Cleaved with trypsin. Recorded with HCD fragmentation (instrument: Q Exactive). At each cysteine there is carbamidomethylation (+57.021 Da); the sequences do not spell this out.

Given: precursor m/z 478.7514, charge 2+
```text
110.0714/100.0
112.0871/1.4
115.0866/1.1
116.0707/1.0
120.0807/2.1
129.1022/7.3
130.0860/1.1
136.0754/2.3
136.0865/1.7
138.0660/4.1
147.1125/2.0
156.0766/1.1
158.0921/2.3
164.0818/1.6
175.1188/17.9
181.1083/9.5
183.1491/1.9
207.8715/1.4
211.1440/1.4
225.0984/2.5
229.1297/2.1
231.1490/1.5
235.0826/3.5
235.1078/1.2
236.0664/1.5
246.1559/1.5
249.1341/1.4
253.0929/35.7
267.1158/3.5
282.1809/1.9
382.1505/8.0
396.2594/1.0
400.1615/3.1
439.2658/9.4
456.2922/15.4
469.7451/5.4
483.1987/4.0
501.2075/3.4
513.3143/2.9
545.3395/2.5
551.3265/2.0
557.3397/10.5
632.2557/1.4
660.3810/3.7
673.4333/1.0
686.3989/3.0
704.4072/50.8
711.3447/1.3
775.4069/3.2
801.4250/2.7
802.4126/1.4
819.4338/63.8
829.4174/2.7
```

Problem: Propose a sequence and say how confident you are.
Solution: HN[+0.9840]FTPLAR (near certain)

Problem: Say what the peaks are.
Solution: imm(H) at 110.0714; imm(R-NH3) at 112.0871; imm(F) at 120.0807; y_1-NH3 at 158.0921; y_1 at 175.1188; PL-CO internal at 183.1491; PL internal at 211.1440; a_2 at 225.0984; y_2-NH3 at 229.1297; b_2-H2O at 235.0826; b_2-NH3 at 236.0664; y_2 at 246.1559; b_2 at 253.0929; PLA internal at 282.1809; b_3-H2O at 382.1505; b_3 at 400.1615; y_4-NH3 at 439.2658; y_4 at 456.2922; prec-H2O++ at 469.7451; b_4-H2O at 483.1987; b_4 at 501.2075; y_5 at 557.3397; y_6-H2O at 686.3989; y_6 at 704.4072; b_6 at 711.3447; y_7-H2O at 801.4250; y_7-NH3 at 802.4126; y_7 at 819.4338

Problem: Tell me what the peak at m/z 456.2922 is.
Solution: m/z 456.2922 is labelled y_4, which refers to the last 4 residues (PLAR), charge 1+.